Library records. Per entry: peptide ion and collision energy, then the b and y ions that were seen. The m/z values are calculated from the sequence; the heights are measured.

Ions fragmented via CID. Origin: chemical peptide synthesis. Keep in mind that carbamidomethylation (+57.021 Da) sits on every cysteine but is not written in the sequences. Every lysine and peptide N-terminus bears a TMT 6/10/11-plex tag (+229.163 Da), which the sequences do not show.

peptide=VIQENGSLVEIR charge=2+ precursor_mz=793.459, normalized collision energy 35
<peaks>
288.203=10 [y2]
329.239=56 [b1]
358.719=8 [y6²⁺]
442.323=43 [b2]
444.251=2 [y8²⁺]
508.772=5 [y9²⁺]
516.314=2 [y4]
570.381=43 [b3]
572.801=3 [y10²⁺]
629.398=5 [y5]
699.424=92 [b4]
716.430=10 [y6]
773.452=8 [y7]
813.467=6 [b5]
870.488=10 [b6]
887.495=83 [y8]
957.520=19 [b7]
1016.537=44 [y9]
1070.604=3 [b8]
1144.596=60 [y10]
1169.673=5 [b9]
1257.680=100 [y11]
1298.715=14 [b10]
1411.799=10 [b11]
</peaks>

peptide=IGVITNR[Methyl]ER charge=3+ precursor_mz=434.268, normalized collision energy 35
<peaks>
175.119=29 [y1]
237.643=2 [y3²⁺]
294.664=5 [y4²⁺]
304.162=6 [y2]
343.254=6 [b1]
345.188=6 [y5²⁺]
400.276=17 [b2]
401.730=8 [y6²⁺]
451.264=3 [y7²⁺]
479.775=15 [y8²⁺]
499.344=64 [b3]
563.843=100 [b8²⁺]
588.321=5 [y4]
612.428=15 [b4]
689.369=2 [y5]
713.476=3 [b5]
827.519=3 [b6]
</peaks>

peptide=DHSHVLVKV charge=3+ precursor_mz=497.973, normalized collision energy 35
<peaks>
344.252=30 [y4²⁺]
345.197=22 [b1]
353.677=61 [b4²⁺]
393.786=16 [y5²⁺]
403.211=100 [b5²⁺]
459.753=76 [b6²⁺]
462.316=11 [y6²⁺]
475.344=44 [y2]
482.256=11 [b2]
505.832=1 [y7²⁺]
509.288=19 [b7²⁺]
569.288=9 [b3]
574.413=67 [y3]
687.497=77 [y4]
706.347=11 [b4]
786.565=16 [y5]
</peaks>

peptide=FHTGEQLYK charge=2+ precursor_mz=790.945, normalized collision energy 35
<peaks>
376.276=47 [y1]
377.239=54 [b1]
465.238=6 [b6²⁺]
514.298=47 [b2]
521.780=3 [b7²⁺]
539.339=63 [y2]
602.830=37 [y8²⁺]
615.345=21 [b3]
652.423=40 [y3]
672.367=15 [b4]
780.482=25 [y4]
801.409=31 [b5]
909.524=17 [y5]
929.468=38 [b6]
966.546=100 [y6]
1042.552=36 [b7]
1067.593=98 [y7]
1204.652=71 [y8]
1205.615=66 [b8]
</peaks>